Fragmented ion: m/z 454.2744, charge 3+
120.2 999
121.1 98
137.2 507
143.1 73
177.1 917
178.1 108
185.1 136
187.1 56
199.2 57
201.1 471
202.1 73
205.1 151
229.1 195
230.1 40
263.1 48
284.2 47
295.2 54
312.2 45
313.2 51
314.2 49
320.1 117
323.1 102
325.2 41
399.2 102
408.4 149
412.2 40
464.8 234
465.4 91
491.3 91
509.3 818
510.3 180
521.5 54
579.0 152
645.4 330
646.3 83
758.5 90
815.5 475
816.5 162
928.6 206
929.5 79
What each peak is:
- imm(F), 120.2
- a2, 177.1
- y1, 185.1
- b2-H2O, 187.1
- b2, 205.1
- y2-H2O, 295.2
- y2, 313.2
- b3, 320.1
- y5(2+), 323.1
- y7(2+), 408.4
- y3, 412.2
- y8(2+), 464.8
- y4-H2O, 491.3
- y4, 509.3
- y4 iso1, 510.3
- y9(2+), 521.5
- y10(2+), 579.0
- y5, 645.4
- y5 iso1, 646.3
- y6, 758.5
- y7, 815.5
- y7 iso1, 816.5
- y8, 928.6
- y8 iso1, 929.5
Leading candidate: GFDILGIK(+8)PVQR(+10)
Confidence: firm
PTMs: a heavy SILAC label on K8 and a heavy SILAC label on R12
Formula: C50[13C]12H103N11[15N]6O16
Monoisotopic mass: 1359.7993 Da
Organism: Homo sapiens
Measured neutral mass: 1359.801 Da
Order not shown by the fragments: G1-F2

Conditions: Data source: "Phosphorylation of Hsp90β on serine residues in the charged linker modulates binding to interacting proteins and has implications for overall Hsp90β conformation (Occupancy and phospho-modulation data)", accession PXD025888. Source species: Homo sapiens. Acquisition instrument: Orbitrap Fusion. The fragment scans are low resolution (about ±0.5 m/z).